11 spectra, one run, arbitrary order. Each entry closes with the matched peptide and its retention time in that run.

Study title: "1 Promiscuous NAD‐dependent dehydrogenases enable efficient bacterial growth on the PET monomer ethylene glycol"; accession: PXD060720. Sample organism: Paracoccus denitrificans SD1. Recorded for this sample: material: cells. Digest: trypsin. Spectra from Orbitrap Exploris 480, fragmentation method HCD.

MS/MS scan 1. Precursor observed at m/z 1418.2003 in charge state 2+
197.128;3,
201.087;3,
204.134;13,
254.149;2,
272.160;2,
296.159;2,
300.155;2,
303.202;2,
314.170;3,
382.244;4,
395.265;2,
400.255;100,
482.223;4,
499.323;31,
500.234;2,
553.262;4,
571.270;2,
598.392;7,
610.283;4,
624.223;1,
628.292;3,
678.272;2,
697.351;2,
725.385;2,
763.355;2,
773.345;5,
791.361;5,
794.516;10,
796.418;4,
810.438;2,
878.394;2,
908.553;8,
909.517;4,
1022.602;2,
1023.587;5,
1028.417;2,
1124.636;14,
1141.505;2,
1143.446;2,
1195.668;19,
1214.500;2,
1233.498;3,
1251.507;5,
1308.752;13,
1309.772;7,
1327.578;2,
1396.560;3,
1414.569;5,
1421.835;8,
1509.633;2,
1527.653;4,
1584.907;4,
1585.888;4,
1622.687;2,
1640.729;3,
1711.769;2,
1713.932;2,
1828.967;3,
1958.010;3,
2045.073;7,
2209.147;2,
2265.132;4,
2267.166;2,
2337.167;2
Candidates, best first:
1. EALADAGYSEDEYLLATDNPVVVPVGK: 99%
Assignments:
mz,ion
204.134,y2
303.202,y3
400.255,y4
499.323,y5
598.392,y6
794.516,y8
908.553,y9
1023.587,y10
1124.636,y11
1195.668,y12
1308.752,y13
1421.835,y14
1584.907,y15
1713.932,y16
1828.967,y17
1958.010,y18
2265.132,y21
201.087,b2
314.170,b3
500.234,b5
571.270,b6
628.292,b7
791.361,b8
878.394,b9
1251.507,b12
1414.569,b13
1527.653,b14
1640.729,b15
1711.769,b16
382.244,y4-H2O
296.159,b3-H2O
482.223,b5-H2O
553.262,b6-H2O
610.283,b7-H2O
773.345,b8-H2O
1233.498,b12-H2O
1396.560,b13-H2O
1509.633,b14-H2O
197.128,internal-PV
254.149,internal-PVG
300.155,internal-LAD
395.265,internal-PVVV
Recorded at 86.2 min

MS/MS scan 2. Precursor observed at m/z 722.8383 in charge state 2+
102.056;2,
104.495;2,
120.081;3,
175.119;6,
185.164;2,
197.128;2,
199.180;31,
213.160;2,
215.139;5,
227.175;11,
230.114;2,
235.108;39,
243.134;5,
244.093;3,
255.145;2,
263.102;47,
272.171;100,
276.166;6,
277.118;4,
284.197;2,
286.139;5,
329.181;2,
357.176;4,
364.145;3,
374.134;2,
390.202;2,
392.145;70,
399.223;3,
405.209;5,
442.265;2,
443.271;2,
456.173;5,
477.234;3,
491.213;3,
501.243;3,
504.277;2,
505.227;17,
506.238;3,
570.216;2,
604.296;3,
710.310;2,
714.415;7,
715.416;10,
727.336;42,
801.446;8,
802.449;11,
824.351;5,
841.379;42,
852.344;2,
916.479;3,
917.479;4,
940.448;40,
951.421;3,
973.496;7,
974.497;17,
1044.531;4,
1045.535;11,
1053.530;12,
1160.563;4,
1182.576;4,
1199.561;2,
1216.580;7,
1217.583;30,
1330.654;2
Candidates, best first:
1. DFEIVNPENDPR: 99%
Assignments:
mz,ion
175.119,y1
272.171,y2
501.243,y4
727.336,y6
841.379,y7
940.448,y8
1053.530,y9
1182.576,y10
263.102,b2
392.145,b3
505.227,b4
604.296,b5
255.145,y2-NH3
710.310,y6-NH3
824.351,y7-NH3
374.134,b3-H2O
235.108,a2
477.234,a4
185.164,internal-IV-CO
213.160,internal-IV
215.139,internal-EI-CO
243.134,internal-EI
244.093,internal-EN
277.118,internal-FE
390.202,internal-FEI
456.173,internal-PEND
102.056,immonium E
120.081,immonium F
Looks chimeric with: LLGDAGDSPLVETR (2+), giving b2 227.175, y2 276.166, b3 284.197, b4 399.223, y3 405.209, y4 504.277, y6 714.415, y7 801.446, y9 973.496, y10 1044.531, y12 1216.580
Recorded at 50.2 min

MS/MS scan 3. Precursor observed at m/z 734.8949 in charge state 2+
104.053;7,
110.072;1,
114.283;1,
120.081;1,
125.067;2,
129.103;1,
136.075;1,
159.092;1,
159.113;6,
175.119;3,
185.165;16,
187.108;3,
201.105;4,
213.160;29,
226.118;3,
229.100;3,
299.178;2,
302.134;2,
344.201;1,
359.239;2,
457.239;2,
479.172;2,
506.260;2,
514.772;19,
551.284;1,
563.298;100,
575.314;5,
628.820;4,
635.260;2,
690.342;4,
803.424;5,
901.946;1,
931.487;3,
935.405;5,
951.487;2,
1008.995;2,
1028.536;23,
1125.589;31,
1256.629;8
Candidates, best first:
1. IVMPPQIDSELAR: 99%
Assignments:
mz,ion
175.119,y1
359.239,y3
575.314,y5
690.342,y6
803.424,y7
931.487,y8
1028.536,y9
514.772,y9++
1125.589,y10
563.298,y10++
1256.629,y11
628.820,y11++
213.160,b2
344.201,b3
457.239,y8-H2O++
506.260,y9-NH3++
185.165,a2
201.105,internal-MP-CO
226.118,internal-PQ
229.100,internal-MP
551.284,internal-PPQID
104.053,immonium M
Recorded at 66.3 min

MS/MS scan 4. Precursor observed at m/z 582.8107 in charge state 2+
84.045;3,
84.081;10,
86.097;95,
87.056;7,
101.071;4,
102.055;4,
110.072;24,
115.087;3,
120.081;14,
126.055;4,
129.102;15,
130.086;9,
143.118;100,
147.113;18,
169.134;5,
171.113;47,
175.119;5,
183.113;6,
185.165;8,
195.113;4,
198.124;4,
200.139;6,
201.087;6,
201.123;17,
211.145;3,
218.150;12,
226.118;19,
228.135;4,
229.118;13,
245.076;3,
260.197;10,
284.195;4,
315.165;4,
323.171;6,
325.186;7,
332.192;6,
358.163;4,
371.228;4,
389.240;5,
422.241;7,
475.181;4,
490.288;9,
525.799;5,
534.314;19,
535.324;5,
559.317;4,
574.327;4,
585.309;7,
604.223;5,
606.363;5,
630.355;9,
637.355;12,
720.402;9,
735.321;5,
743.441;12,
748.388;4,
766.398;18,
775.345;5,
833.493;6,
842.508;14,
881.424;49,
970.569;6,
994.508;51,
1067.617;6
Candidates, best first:
1. AVIDEFTELK: 99%
Assignments:
mz,ion
147.113,y1
260.197,y2
389.240,y3
490.288,y4
637.355,y5
766.398,y6
881.424,y7
994.508,y8
171.113,b2
284.195,b3
129.102,y1-H2O
130.086,y1-NH3
371.228,y3-H2O
748.388,y6-H2O
143.118,a2
201.123,internal-ID-CO
229.118,internal-ID
245.076,internal-DE
358.163,internal-IDE
84.045,immonium E-H2O
84.081,immonium K-NH3
86.097,immonium L/I
102.055,immonium E
120.081,immonium F
Recorded at 62.6 min

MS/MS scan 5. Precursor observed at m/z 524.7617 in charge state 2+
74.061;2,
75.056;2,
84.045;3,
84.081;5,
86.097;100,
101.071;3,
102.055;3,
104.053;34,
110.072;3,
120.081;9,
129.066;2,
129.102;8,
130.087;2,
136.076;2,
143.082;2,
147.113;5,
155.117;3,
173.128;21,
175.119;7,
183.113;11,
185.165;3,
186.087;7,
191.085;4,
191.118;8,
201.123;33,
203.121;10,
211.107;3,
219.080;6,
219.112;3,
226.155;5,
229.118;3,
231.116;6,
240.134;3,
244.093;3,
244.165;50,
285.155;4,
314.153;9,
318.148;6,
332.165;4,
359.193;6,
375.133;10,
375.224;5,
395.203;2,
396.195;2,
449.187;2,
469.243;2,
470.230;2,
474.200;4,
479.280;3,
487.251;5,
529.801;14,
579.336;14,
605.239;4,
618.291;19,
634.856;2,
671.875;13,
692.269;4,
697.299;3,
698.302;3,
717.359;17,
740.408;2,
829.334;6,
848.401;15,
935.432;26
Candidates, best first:
1. ISMVMQDPK: 99%
Assignments:
mz,ion
147.113,y1
244.165,y2
359.193,y3
487.251,y4
618.291,y5
717.359,y6
848.401,y7
935.432,y8
201.123,b2
332.165,b3
129.102,y1-H2O
130.087,y1-NH3
226.155,y2-H2O
469.243,y4-H2O
183.113,b2-H2O
314.153,b3-H2O
173.128,a2
191.085,internal-SM-CO
203.121,internal-MV-CO
219.080,internal-SM
231.116,internal-MV
244.093,internal-QD
318.148,internal-SMV
375.133,internal-MQD
449.187,internal-SMVM
474.200,internal-VMQD
84.045,immonium Q-NH3
84.081,immonium K-NH3
86.097,immonium L/I
101.071,immonium Q
104.053,immonium M
Recorded at 33.9 min

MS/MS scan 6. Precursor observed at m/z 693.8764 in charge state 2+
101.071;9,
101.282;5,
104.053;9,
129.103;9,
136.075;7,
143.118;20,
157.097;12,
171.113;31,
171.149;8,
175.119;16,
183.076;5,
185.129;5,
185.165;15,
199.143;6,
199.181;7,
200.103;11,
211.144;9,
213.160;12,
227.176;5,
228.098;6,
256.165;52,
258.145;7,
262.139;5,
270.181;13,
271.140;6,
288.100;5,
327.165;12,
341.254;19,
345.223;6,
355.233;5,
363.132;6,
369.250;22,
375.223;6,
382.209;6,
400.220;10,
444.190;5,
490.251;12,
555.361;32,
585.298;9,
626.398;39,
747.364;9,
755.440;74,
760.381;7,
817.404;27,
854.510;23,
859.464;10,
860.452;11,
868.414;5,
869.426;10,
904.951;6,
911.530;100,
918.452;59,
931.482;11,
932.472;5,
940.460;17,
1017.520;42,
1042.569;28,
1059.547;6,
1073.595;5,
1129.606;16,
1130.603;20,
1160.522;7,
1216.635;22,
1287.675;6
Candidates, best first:
1. VASSMGVEAPIAVR: 99%
Assignments:
mz,ion
175.119,y1
345.223,y3
555.361,y5
626.398,y6
755.440,y7
854.510,y8
911.530,y9
1042.569,y10
1129.606,y11
1216.635,y12
1287.675,y13
171.113,b2
258.145,b3
327.165,b4-H2O
143.118,a2
185.129,internal-IA
211.144,internal-PI
363.132,internal-SSMG
104.053,immonium M
Looks chimeric with: VGVIVTGGNVDLDK (2+), giving b2 157.097, b3 256.165, y2 262.139, b4 369.250, y3 375.223, y4 490.251, y7 760.381, y8 817.404, y9 918.452, y10 1017.520, y11 1130.603
Recorded at 50.0 min

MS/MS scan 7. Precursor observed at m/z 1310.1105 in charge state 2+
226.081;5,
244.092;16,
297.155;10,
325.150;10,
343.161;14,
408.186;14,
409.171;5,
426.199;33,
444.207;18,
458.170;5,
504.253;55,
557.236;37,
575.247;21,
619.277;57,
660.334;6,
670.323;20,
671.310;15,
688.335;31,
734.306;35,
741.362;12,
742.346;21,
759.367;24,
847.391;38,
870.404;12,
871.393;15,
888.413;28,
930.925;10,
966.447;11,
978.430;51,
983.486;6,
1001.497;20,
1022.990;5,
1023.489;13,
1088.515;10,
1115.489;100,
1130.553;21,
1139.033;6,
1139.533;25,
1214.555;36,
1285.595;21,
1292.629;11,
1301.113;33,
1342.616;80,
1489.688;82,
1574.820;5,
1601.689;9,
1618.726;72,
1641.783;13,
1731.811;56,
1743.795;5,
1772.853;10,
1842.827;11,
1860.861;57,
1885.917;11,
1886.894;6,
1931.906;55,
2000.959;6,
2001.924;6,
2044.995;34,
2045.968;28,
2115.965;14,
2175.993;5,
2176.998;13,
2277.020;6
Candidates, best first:
1. ENVTMLAELEFGAVHMLDDQNSR: 99%
Assignments:
mz,ion
504.253,y4
619.277,y5
734.306,y6
847.391,y7
978.430,y8
1115.489,y9
1214.555,y10
1285.595,y11
1342.616,y12
1489.688,y13
1618.726,y14
1731.811,y15
1860.861,y16
930.925,y16++
1931.906,y17
966.447,y17++
2044.995,y18
1022.990,y18++
2175.993,y19
1088.515,y19++
1139.033,y20++
244.092,b2
343.161,b3
444.207,b4
575.247,b5
688.335,b6
759.367,b7
888.413,b8
1001.497,b9
1130.553,b10
1641.783,b15
1772.853,b16
1885.917,b17
2000.959,b18
2115.965,b19
1601.689,y14-NH3
1842.827,y16-H2O
226.081,b2-H2O
325.150,b3-H2O
426.199,b4-H2O
557.236,b5-H2O
670.323,b6-H2O
671.310,b6-NH3
741.362,b7-H2O
742.346,b7-NH3
870.404,b8-H2O
871.393,b8-NH3
983.486,b9-H2O
660.334,a6
1301.113,precursor-H2O++
2176.998,y19 isotope
Recorded at 106.8 min

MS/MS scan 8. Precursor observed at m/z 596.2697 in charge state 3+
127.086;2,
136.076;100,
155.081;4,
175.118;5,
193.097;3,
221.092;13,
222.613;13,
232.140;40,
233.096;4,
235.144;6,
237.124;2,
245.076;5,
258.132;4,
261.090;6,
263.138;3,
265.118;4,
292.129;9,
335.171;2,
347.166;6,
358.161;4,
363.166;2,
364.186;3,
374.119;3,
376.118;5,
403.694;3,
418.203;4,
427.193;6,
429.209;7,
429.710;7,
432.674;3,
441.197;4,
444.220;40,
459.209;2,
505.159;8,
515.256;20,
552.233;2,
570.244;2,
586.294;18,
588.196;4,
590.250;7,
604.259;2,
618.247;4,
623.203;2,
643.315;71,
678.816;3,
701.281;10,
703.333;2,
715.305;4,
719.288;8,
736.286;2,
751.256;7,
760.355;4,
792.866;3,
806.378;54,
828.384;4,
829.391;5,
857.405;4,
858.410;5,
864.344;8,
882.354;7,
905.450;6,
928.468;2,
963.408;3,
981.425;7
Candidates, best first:
1. MEDEITYVYGAAPDGR: 99%
Assignments:
mz,ion
175.118,y1
232.140,y2
347.166,y3
444.220,y4
222.613,y4++
515.256,y5
258.132,y5++
586.294,y6
643.315,y7
806.378,y8
403.694,y8++
905.450,y9
828.384,y15++
261.090,b2
376.118,b3
505.159,b4
618.247,b5
719.288,b6
882.354,b7
981.425,b8
427.193,y4-NH3
701.281,b6-H2O
864.344,b7-H2O
963.408,b8-H2O
233.096,a2
590.250,a5
193.097,internal-YG-CO
221.092,internal-YG
235.144,internal-YV-CO
237.124,internal-TY-CO
245.076,internal-ED
263.138,internal-YV
265.118,internal-TY
292.129,internal-YGA
358.161,internal-DEI
363.166,internal-YGAA
364.186,internal-TYV
374.119,internal-EDE
459.209,internal-DEIT
136.076,immonium Y
Recorded at 54.5 min

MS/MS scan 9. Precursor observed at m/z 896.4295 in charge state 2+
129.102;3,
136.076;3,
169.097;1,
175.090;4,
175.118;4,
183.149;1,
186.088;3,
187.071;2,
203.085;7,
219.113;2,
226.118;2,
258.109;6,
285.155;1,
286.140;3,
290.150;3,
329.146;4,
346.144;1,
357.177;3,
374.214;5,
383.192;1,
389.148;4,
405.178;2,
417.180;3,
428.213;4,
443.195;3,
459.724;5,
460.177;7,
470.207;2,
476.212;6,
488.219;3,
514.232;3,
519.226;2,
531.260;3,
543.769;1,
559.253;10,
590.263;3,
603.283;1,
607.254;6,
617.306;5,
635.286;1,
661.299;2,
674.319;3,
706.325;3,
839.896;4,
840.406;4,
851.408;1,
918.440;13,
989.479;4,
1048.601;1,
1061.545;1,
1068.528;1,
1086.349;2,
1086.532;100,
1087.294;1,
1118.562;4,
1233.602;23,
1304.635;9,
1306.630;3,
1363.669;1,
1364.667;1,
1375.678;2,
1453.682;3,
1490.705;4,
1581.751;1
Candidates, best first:
1. AMVDAAFPAPFAGGDAAGR: 99%
Assignments:
mz,ion
175.118,y1
374.214,y4
603.283,y7
674.319,y8
918.440,y10
459.724,y10++
989.479,y11
1086.532,y12
543.769,y12++
1233.602,y13
617.306,y13++
1304.635,y14
1375.678,y15
1490.705,y16
203.085,b2
417.180,b4
488.219,b5
559.253,b6
706.325,b7
1068.528,y12-H2O
470.207,b5-H2O
175.090,a2
531.260,a6
169.097,internal-PA
186.088,internal-AGG
187.071,internal-DA
219.113,internal-AF
258.109,internal-DAA
286.140,internal-VDA
290.150,internal-AAF
346.144,internal-MVD
357.177,internal-VDAA
405.178,internal-DAAF
Recorded at 73.3 min

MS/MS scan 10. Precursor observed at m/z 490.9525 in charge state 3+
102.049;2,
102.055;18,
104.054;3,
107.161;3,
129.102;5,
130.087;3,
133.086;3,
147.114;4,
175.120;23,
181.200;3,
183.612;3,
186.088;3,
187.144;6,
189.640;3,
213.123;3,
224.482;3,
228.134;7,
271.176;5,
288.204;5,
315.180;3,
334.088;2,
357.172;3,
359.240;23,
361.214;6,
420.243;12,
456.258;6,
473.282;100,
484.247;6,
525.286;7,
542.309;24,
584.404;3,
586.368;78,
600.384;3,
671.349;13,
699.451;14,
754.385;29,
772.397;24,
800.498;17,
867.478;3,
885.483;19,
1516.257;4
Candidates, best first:
1. KWNIETLLNALR: 99%
Assignments:
mz,ion
175.120,y1
288.204,y2
359.240,y3
473.282,y4
586.368,y5
699.451,y6
800.498,y7
315.180,b2
542.309,b4
671.349,b5
772.397,b6
885.483,b7
271.176,y2-NH3
456.258,y4-NH3
525.286,b4-NH3
754.385,b6-H2O
867.478,b7-H2O
186.088,internal-NA
228.134,internal-NI
102.055,immonium E
Recorded at 104.2 min

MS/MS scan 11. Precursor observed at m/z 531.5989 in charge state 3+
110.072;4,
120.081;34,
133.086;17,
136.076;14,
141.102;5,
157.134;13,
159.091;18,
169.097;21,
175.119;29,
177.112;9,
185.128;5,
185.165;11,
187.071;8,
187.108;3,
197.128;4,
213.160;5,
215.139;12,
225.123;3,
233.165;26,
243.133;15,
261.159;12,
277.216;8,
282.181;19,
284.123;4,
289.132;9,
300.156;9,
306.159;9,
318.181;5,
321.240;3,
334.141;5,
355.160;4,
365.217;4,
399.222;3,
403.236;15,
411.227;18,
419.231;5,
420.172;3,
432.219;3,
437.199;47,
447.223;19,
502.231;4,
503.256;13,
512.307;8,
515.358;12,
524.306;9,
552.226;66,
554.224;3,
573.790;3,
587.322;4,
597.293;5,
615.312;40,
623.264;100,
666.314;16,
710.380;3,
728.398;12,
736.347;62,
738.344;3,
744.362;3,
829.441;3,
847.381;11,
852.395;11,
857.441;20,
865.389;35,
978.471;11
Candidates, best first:
1. LFGEPALELADMMR: 99%
Assignments:
mz,ion
175.119,y1
306.159,y2
437.199,y3
552.226,y4
623.264,y5
736.347,y6
865.389,y7
978.471,y8
573.790,y10++
261.159,b2
318.181,b3
447.223,b4
615.312,b6
728.398,b7
857.441,b8
289.132,y2-NH3
420.172,y3-NH3
847.381,y7-H2O
710.380,b7-H2O
233.165,a2
419.231,a4
829.441,a8
141.102,internal-PA-CO
157.134,internal-AL-CO
169.097,internal-PA
185.128,internal-AL
187.071,internal-GE
215.139,internal-LE-CO
225.123,internal-LE-H2O
243.133,internal-LE
282.181,internal-PAL
284.123,internal-GEP
300.156,internal-LAD
334.141,internal-FGE
355.160,internal-GEPA
524.306,internal-PALEL
120.081,immonium F
Recorded at 100.7 min